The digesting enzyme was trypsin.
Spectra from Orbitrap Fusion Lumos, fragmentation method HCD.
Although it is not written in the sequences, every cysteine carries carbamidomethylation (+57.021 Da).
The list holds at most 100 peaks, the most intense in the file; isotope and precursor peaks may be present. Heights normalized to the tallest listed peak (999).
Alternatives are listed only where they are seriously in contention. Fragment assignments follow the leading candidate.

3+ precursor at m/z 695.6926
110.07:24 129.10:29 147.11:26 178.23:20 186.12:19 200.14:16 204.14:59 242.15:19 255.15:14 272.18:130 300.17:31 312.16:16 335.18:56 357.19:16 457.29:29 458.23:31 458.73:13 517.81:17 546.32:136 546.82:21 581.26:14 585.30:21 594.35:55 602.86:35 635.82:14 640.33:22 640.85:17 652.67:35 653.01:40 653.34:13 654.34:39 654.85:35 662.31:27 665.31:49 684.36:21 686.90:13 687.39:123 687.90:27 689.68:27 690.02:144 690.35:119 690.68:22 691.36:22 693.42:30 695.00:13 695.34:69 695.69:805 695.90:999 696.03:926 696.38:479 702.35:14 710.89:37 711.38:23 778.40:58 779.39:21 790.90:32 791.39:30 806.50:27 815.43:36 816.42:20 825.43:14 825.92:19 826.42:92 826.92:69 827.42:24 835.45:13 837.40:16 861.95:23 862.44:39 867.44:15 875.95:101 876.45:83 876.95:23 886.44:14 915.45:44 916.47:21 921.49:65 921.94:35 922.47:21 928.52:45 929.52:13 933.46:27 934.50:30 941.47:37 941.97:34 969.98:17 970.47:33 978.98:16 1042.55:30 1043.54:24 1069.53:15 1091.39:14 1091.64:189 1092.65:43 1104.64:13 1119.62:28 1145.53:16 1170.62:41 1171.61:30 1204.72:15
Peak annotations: y1 +K 147.11, y2 +G 204.14, y3 +M 335.18, y6 +CAV 665.31, y7 +I 778.40, y8 +H 915.45, y8++ 458.23, y11++ +LNQ 635.82, y14++ +SSL 779.39, y17+++ +LRE 652.67, b6 702.35, b7 +L 815.43, b8 +L 928.52, b9 +N 1042.55, b10 +Q 1170.62, b11++ +H 654.34, b12++ +I 710.89, b13++ +C 790.90, b14++ +A 826.42, b15++ +V 875.95, b16++ +M 941.47, b17++ +G 969.98, y1-H2O 129.10, y2-H2O 186.12, b15-NH3++ 867.44, p-H2O+++ 689.68, p-NH3+++ 690.02, p+++ 695.69, Imm-H 110.07, y8++ 13C 458.73, y17+++ 13C 653.01, y17+++ 13C2 653.34, b11++ 13C 654.85, p-NH3+++ 13C 690.35, p-NH3+++ 13C2 690.68, p+++ 13C 696.03, b12++ 13C 711.38, b13++ 13C 791.39, b14++ 13C 826.92, b14++ 13C2 827.42, b15++ 13C 876.45, b15++ 13C2 876.95, b8 13C 929.52, b16++ 13C 941.97, b10 13C 1171.61
Leading candidate: ELRESSLLNQHICAVMGK
Probability: 0.99
PTMs: only the fixed ones; Theoretical neutral mass: 2084.0507 Da; Intensity explained: 52%; Bond coverage: 14 of 17; Neutral mass: 2084.056 Da; Order not shown by the fragments: L2-E4
Further peaks fit a co-eluting peptide: WIGLDLVHGKPR (2+), giving b2 300.17, b3 357.19, y4 457.29, b5 585.30, y5 594.35, y6 693.42, y7 806.50, y10 1091.64, y11 1204.72